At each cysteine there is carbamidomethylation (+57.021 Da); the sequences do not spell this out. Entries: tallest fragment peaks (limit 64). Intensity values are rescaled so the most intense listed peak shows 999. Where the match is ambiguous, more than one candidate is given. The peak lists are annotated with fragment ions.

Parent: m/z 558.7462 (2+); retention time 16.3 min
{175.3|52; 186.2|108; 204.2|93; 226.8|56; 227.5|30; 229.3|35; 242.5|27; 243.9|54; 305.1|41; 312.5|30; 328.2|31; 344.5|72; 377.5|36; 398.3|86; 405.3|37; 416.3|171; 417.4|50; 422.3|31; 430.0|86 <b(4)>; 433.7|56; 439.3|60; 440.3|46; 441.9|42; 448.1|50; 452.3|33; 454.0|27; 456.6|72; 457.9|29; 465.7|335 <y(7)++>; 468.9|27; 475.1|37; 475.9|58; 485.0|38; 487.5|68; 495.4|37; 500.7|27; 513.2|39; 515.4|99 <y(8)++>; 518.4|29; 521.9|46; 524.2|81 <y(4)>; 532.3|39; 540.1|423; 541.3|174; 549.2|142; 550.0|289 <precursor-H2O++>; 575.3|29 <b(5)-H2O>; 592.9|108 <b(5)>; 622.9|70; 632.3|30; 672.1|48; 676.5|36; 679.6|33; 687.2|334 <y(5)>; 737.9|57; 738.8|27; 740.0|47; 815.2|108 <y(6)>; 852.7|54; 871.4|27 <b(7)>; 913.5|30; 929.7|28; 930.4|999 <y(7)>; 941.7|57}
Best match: SVDQYM[+15.9949]MAR [strong]; alternatively SVDQYMM[+15.9949]AR [very weak]
Same sequence; the site is what is uncertain.
Modifications: oxidation on M6 | Calculated mass: 1115.4740 Da | Backbone bonds with an ion: 6 of 8 | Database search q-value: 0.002 | From protein: Isoleucine--tRNA ligase (ileS, A0A2T5IR36) | Stretches of unproven order: M6-M7, A8-R9

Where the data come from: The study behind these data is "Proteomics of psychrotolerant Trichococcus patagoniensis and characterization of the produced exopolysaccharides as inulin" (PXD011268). Source organism: Trichococcus patagoniensis. The peptides result from digestion with trypsin. Recorded with CID fragmentation (instrument: LTQ Orbitrap). Fragment masses are of low resolution, good to about 0.5 m/z.